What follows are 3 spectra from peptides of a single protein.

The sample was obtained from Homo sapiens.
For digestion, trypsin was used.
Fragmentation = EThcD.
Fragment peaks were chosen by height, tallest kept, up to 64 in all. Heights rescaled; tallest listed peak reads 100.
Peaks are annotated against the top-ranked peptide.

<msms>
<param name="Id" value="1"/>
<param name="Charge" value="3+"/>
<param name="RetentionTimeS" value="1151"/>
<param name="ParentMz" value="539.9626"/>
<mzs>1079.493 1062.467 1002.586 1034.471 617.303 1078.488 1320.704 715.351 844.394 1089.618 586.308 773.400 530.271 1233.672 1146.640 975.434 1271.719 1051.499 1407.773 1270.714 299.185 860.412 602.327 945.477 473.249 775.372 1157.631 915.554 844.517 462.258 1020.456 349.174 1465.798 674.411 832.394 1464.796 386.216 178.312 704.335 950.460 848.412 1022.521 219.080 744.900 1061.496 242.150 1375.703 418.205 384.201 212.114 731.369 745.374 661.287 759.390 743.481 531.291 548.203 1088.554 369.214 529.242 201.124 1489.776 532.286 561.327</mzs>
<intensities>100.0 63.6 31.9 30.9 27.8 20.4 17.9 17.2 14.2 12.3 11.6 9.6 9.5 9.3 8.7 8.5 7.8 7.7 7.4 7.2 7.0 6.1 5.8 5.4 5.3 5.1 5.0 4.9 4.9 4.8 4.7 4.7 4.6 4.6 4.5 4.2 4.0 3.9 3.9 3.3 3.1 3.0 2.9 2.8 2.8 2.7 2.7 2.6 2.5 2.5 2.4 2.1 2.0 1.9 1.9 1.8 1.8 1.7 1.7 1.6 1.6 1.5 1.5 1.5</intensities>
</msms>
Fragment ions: c(2) 212.114; internal-LGA 242.150; z(3) 299.185; c(3) 349.174; z(4) 386.216; c(4) 462.258; z(5) 473.249; z(6) 530.271; c(5) 561.327; z(7) 617.303; c(6) 674.411; z(8) 704.335; c(16) 2+ 744.900; z(9) 775.372; z(10) 832.394; c(8) 844.517; y(10) 848.412; c(9) 915.554; z(11) 945.477; c(10) 1002.586; c(11) 1089.618; c(12) 1146.640; z(13) 1157.631; c(13) 1233.672; z(14) 1270.714; z(14)+H 1271.719; c(14) 1320.704; z(15) 1407.773; z(16) 1464.796; z(16)+H 1465.798
Top candidate: HGHLVILGASSGSSAPK
P(correct): 99%

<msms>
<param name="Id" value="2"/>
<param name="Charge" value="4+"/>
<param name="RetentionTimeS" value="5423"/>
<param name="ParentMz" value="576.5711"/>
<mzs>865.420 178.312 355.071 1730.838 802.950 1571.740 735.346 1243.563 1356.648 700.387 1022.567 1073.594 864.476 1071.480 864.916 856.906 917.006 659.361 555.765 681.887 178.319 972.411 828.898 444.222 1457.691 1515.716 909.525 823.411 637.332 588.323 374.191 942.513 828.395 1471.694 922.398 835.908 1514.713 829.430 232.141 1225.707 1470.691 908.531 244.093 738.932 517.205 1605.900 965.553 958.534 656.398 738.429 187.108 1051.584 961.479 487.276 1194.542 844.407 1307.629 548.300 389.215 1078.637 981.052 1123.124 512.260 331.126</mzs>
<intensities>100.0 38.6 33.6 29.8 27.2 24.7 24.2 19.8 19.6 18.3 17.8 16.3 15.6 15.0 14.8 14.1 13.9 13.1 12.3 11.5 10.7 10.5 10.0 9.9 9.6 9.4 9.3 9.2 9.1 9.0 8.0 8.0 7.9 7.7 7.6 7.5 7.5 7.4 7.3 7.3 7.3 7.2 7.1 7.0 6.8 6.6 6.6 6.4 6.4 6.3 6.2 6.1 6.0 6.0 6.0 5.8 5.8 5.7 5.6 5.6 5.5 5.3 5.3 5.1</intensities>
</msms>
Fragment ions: b(2) 187.108; y(2) 232.141; c(4) 389.215; y(9) 2+ 548.300; c(13) 2+ 681.887; z(6) 700.387; c(14) 2+ 738.429; c(14) 2+ M+1 738.932; c(15) 2+ 802.950; z(7) 829.430; c(9) 908.531; c(17) 2+ 917.006; z(8) 942.513; y(8) 958.534; c(10) 965.553; c(18) 2+ 981.052; z(18) 2+ 1022.567; c(20) 2+ 1073.594; c(11) 1078.637; c(12) 1225.707
Top candidate: VSGQILHVGGLFHLEDIKQGR
P(correct): 99%

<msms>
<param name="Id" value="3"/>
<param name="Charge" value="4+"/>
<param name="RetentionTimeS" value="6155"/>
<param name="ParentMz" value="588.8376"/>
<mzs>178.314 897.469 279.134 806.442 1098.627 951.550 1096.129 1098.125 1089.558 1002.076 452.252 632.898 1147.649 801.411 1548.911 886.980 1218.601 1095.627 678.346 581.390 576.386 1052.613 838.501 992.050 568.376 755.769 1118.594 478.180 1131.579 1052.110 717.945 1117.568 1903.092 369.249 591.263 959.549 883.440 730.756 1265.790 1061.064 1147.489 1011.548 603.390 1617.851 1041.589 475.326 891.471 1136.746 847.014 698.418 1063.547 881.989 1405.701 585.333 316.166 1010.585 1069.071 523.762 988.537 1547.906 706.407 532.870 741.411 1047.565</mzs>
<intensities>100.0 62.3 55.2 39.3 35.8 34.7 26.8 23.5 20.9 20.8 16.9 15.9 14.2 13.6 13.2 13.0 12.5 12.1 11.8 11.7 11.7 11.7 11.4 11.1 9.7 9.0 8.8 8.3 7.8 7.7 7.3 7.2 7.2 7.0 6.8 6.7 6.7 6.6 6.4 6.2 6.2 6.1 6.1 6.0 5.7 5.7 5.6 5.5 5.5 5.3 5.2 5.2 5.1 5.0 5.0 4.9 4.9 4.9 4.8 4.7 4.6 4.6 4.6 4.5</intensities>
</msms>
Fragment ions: b(3)-H2O 316.166; z(6) 2+ 369.249; c(4) 452.252; z(8) 2+ 475.326; y(9) 2+ 532.870; z(10) 2+ 568.376; y(10) 2+ 576.386; z(5) 581.390; z(11) 2+ 632.898; c(6) 678.346; y(13) 2+ 717.945; c(7) 806.442; z(15) 2+ 838.501; c(16) 2+ 886.980; z(17) 2+ 951.550; c(18) 2+ 992.050; z(18) 2+ 1002.076; c(19) 2+ 1041.589; c(10) 1089.558; c(20) 2+ 1098.125; c(20) 2+ M+1 1098.627; z(10)+H 1136.746; c(11) 1218.601; z(11)+H 1265.790; z(14) 1547.906; z(14)+H 1548.911; z(17)+H 1903.092
Top candidate: FSVTEPKEPGESVVIRIPVIR
P(correct): 99%

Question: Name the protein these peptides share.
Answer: FRAS1-related extracellular matrix protein 2 (FREM2, Q5SZK8).